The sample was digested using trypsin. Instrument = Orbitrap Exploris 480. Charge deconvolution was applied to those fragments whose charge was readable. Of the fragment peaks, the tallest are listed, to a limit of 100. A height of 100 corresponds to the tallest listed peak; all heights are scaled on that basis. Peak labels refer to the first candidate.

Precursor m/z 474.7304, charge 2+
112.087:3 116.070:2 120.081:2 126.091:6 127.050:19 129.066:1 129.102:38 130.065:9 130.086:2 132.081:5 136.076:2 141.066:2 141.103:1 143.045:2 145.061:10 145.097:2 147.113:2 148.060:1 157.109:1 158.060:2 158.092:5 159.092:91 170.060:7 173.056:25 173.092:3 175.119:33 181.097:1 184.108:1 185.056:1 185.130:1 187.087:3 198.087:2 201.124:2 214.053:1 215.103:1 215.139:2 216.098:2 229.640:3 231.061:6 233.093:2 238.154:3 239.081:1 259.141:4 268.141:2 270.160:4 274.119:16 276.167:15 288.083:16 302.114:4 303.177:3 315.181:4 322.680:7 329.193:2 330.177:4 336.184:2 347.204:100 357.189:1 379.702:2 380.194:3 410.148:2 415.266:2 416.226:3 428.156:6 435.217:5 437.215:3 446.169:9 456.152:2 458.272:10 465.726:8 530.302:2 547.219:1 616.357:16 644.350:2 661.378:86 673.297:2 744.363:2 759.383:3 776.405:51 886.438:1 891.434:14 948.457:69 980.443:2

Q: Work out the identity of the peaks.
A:
y1: 175.119
y2: 276.167
y3: 347.204
y4^2: 238.154
y5: 661.378
y6: 776.405
y7: 891.434
b2: 173.056
b3: 288.083
b6: 673.297
y1-H2O: 157.109
y1-NH3: 158.092
y2-NH3: 259.141
y3-H2O: 329.193
y3-NH3: 330.177
y4-NH3: 458.272
y4-NH3^2: 229.640
y5-NH3: 644.350
y5-NH3^2: 322.680
y6-NH3: 759.383
y6-H2O^2: 379.702
y6-NH3^2: 380.194
y7-H2O^2: 437.215
b4-H2O: 456.152
a2: 145.061
prec-H2O^2: 465.726
prec: 948.457
int(AT-CO): 145.097
int(AT): 173.092
int(DD): 231.061
int(DW-CO): 274.119
int(DW): 302.114
int(WK): 315.181
imm R-NH3: 112.087
imm W: 159.092

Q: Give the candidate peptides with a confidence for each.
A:
* GDDWKATR, probability 99%

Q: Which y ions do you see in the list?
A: y1, y2, y3, y4, y5, y6 and y7.

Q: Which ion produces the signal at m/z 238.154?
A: m/z 238.154 is due to y4^2, that is, the last 4 residues (KATR), charge 2+.